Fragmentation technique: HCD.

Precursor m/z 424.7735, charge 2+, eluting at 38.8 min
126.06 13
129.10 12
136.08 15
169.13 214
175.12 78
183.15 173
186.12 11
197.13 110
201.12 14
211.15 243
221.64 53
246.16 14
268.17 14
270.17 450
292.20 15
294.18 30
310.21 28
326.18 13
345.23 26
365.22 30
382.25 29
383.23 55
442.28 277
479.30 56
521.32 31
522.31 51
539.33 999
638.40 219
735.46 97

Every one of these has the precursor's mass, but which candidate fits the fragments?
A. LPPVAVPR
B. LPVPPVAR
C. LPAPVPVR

B - LPVPPVAR. Totals of matched b and y ions: 6 for A, 11 for B and 4 for C.

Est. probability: 0.99
Interpreted peaks: 175.12 -> y1 | 246.16 -> y2 | 345.23 -> y3 | 442.28 -> y4 | 221.64 -> y4 2+ | 539.33 -> y5 | 270.17 -> y5 2+ | 638.40 -> y6 | 735.46 -> y7 | 211.15 -> b2 | 310.21 -> b3 | 522.31 -> y5-NH3 | 292.20 -> b3-H2O | 183.15 -> a2 | 169.13 -> int. PV-CO | 197.13 -> int. PV | 268.17 -> int. PVA | 294.18 -> int. PVP | 365.22 -> int. PPVA